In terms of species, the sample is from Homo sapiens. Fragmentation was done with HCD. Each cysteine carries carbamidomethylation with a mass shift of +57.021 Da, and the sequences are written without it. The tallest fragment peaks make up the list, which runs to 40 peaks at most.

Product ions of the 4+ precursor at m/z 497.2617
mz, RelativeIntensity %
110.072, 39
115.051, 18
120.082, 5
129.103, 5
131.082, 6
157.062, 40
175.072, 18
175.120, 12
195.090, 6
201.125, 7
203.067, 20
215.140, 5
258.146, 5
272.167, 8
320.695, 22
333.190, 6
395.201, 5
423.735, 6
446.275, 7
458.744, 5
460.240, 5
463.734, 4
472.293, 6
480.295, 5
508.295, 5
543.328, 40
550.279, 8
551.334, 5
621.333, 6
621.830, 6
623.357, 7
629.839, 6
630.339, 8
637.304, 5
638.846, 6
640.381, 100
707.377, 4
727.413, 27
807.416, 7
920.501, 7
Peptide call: SDLGSLHGLAGNHSPPISAR
Confidence: secure, 99%
Mods: none | Precursor mass error: +4.9 ppm | Matched intensity: 69% | Source protein: Leucine-rich repeat-containing protein 36 (LRRC36, Q1X8D7) | Organism: Homo sapiens
Peak identities: [(175.12, "y1 +R"), (333.19, "y3 +SA"), (446.28, "y4 +I"), (543.33, "y5 +P"), (272.17, "y5^2+"), (640.38, "y6 +P"), (320.70, "y6^2+"), (727.41, "y7 +S"), (638.85, "y13^2+"), (707.38, "y14^2+ +H"), (203.07, "b2 +SD"), (623.36, "y6-17"), (423.74, "y8-18^2+"), (629.84, "y13-18^2+"), (175.07, "a2"), (195.09, "internal-HG"), (201.13, "internal-SL"), (258.15, "internal-LGS"), (110.07, "immonium H"), (630.34, "y13-18^2+ M+1")]